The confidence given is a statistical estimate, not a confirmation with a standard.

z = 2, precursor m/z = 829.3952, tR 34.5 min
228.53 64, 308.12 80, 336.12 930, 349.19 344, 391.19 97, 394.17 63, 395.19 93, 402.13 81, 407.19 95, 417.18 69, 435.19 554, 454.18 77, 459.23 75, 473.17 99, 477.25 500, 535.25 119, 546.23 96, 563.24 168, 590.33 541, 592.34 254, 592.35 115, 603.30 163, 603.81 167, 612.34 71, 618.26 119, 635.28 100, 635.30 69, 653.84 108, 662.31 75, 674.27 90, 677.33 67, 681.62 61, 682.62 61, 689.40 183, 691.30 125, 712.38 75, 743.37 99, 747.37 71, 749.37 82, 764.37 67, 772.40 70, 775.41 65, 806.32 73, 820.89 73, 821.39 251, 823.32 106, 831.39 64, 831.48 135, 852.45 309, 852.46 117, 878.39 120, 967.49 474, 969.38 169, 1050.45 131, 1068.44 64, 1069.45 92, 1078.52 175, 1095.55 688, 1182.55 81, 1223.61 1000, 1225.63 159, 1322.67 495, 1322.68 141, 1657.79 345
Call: DGYVQQDYVIQMAK
Probability: 0.99
Mass error: -3.6 ppm; Matched intensity: 64%; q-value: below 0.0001; From protein: Methyltransferase (CCNA_02339, A0A0H3C9K3); Residues: 217-230; Taxon: Caulobacter vibrioides; Neutral mass: 1656.776 Da; Order not fixed by the main ion series: D1-G2, M12-K14
Assignments:
ion	m/z
a3	308.12
b3	336.12
y3	349.19
b4-H2O	417.18
b4	435.19
y4-H2O	459.23
y4	477.25
a5	535.25
b5	563.24
y5	590.33
y10-H2O^2	603.30
b6-NH3	674.27
y6	689.40
b6	691.30
y12^2	743.37
b7	806.32
precursor-NH3^2	820.89
y7	852.46
y8	967.49
b8	969.38
b9-H2O	1050.45
b9	1068.44
y9-NH3	1078.52
y9	1095.55
y10	1223.61
y11	1322.68
precursor	1657.79

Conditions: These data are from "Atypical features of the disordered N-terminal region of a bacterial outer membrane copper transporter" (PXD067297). Taxon: Caulobacter vibrioides NA1000. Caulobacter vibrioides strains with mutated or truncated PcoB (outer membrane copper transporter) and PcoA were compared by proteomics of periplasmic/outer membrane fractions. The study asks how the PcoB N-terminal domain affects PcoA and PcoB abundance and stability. Experimental condition: strain: NA1000; medium: PYE. Cleaved with trypsin. Instrument of acquisition: timsTOF Pro.